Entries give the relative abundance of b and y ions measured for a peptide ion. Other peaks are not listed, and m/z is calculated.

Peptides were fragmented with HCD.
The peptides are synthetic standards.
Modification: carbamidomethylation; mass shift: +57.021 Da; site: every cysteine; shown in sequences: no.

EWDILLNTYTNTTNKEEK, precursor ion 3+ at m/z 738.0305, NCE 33
147.113 16 y(1)
276.155 26 y(2)
316.129 11 b(2)
405.198 16 y(3)
431.156 29 b(3)
482.241 2 y(8)++
532.765 10 y(9)++
533.293 14 y(4)
544.240 7 b(4)
614.296 22 y(10)++
647.336 19 y(5)
657.324 2 b(5)
664.820 27 y(11)++
721.842 65 y(12)++
748.384 24 y(6)
778.384 100 y(13)++
834.926 74 y(14)++
849.431 28 y(7)
891.468 12 y(15)++
948.981 25 y(16)++
963.474 44 y(8)
1064.522 83 y(9)
1227.585 43 y(10)
1328.633 25 y(11)
1442.676 25 y(12)

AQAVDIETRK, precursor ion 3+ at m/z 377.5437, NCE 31
147.113 11 y(1)
200.103 28 b(2)
202.634 1 y(3)++
267.156 1 y(4)++
271.140 4 b(3)
303.214 3 y(2)
323.698 19 y(5)++
370.208 1 b(4)
381.211 30 y(6)++
404.262 40 y(3)
430.745 15 y(7)++
466.264 18 y(8)++
533.304 91 y(4)
646.388 39 y(5)
761.415 100 y(6)
860.484 8 y(7)
931.521 1 y(8)

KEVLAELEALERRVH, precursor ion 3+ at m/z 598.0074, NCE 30
156.077 11 y(1)
255.145 1 y(2)
258.145 7 b(2)
284.177 6 y(4)++
357.213 10 b(3)
411.246 1 y(3)
440.759 12 y(7)++
470.297 5 b(4)
505.281 1 y(8)++
541.334 2 b(5)
561.823 9 y(9)++
567.347 3 y(4)
626.344 11 y(10)++
661.862 43 y(11)++
670.377 2 b(6)
718.404 55 y(12)++
767.939 100 y(13)++
769.438 1 b(13)++
832.460 97 y(14)++
912.504 1 b(8)
1322.718 1 y(11)

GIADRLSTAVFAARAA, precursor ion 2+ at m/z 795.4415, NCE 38
161.092 11 y(2)
171.113 41 b(2)
242.150 13 b(3)
317.193 11 y(3)
357.177 7 b(4)
388.230 13 y(4)
443.243 10 b(9)++
459.267 14 y(5)
492.777 7 b(10)++
513.278 28 b(5)
566.311 5 b(11)++
601.830 3 b(12)++
606.336 26 y(6)
617.357 100 y(12)++
626.362 4 b(6)
674.870 5 y(13)++
705.404 20 y(7)
710.389 5 y(14)++
713.394 4 b(7)
715.399 44 b(14)++
750.918 7 b(15)++
776.441 26 y(8)
814.442 8 b(8)
877.489 31 y(9)
885.479 38 b(9)
964.521 65 y(10)
984.547 56 b(10)
1077.605 43 y(11)
1131.616 20 b(11)
1202.653 13 b(12)
1273.690 10 b(13)

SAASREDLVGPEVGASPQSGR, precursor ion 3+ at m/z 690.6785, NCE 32
159.076 5 b(2)
175.119 3 y(1)
230.114 1 b(3)
232.140 2 y(2)
272.646 8 y(5)++
316.162 3 y(6)++
319.172 4 y(3)
415.704 1 b(8)++
429.725 2 y(9)++
447.231 4 y(4)
465.238 1 b(9)++
473.247 2 b(5)
493.749 1 b(10)++
542.275 3 b(11)++
542.773 10 y(11)++
544.284 34 y(5)
571.283 4 y(12)++
602.289 1 b(6)
606.796 4 b(12)++
631.316 27 y(6)
656.331 1 b(13)++
684.841 1 b(14)++
702.353 22 y(7)
717.316 18 b(7)
759.374 100 y(8)
830.400 28 b(8)
858.443 29 y(9)
920.961 2 y(18)++
929.469 63 b(9)
956.480 4 y(19)++
986.490 44 b(10)
987.485 22 y(10)
1084.538 5 y(11)
1141.560 8 y(12)
1212.585 20 b(12)
1240.628 1 y(13)
1311.654 2 b(13)
1368.675 1 b(14)
1439.713 1 b(15)

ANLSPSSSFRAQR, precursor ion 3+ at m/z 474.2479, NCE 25
175.119 3 y(1)
186.087 24 b(2)
299.171 6 b(3)
303.178 1 y(2)
374.215 1 y(3)
382.712 1 y(6)++
386.203 3 b(4)
426.228 1 y(7)++
469.744 3 y(8)++
518.270 100 y(9)++
561.786 72 y(10)++
570.288 1 b(6)
618.328 55 y(11)++
623.812 1 b(12)++
675.350 5 y(12)++